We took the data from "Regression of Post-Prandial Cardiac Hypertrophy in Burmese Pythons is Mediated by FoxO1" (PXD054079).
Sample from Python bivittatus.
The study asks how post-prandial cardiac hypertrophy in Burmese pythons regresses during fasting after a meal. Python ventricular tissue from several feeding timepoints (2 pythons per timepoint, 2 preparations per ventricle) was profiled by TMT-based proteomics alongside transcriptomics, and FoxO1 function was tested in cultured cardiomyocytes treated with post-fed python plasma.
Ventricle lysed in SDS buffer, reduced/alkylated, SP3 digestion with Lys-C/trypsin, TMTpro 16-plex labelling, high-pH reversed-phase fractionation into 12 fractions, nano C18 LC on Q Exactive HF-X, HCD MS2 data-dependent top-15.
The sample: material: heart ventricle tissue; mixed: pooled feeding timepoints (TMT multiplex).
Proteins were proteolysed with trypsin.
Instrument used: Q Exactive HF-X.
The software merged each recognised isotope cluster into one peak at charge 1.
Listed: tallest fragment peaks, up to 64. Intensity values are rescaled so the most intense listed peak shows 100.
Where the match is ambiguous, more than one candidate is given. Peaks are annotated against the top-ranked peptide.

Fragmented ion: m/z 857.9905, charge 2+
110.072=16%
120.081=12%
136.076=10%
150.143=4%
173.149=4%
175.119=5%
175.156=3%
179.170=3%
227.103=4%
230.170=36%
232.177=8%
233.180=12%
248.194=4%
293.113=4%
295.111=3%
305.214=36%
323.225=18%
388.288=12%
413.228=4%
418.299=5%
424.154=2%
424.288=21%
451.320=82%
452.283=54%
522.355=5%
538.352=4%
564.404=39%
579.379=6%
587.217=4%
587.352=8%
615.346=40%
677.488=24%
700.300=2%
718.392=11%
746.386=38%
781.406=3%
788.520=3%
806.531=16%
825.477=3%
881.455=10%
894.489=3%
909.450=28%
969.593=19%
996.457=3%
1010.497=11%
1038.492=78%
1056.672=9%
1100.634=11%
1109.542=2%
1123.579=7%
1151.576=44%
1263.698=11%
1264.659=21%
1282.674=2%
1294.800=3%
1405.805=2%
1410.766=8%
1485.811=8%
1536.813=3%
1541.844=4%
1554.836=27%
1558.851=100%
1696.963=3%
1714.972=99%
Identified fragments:
| m/z | ion |
|---|---|
| 451.320 | y1+ |
| 564.404 | y2+ |
| 677.488 | y3+ |
| 806.531 | y4+ |
| 969.593 | y5+ |
| 1100.634 | y6+ |
| 1263.698 | y7+ |
| 452.283 | b1+ |
| 615.346 | b2+ |
| 746.386 | b3+ |
| 909.450 | b4+ |
| 1038.492 | b5+ |
| 1151.576 | b6+ |
| 1264.659 | b7+ |
| 788.520 | y4-H2O+ |
| 424.288 | a1+ |
| 587.352 | a2+ |
| 718.392 | a3+ |
| 881.455 | a4+ |
| 1010.497 | a5+ |
| 1123.579 | a6+ |
| 1714.972 | precursor+ |
| 293.113 | YE internal |
| 295.111 | YM internal |
| 424.154 | MYE internal |
| 587.217 | YMYE internal |
| 120.081 | imm(F) |
| 136.076 | imm(Y) |
| 305.214 | cleaved tag |
Ranked matches: {"[+304.2071]-FYMYEILK[+304.2071]": "moderate", "[+304.2071]-FYMYELLK[+304.2071]": "very weak"}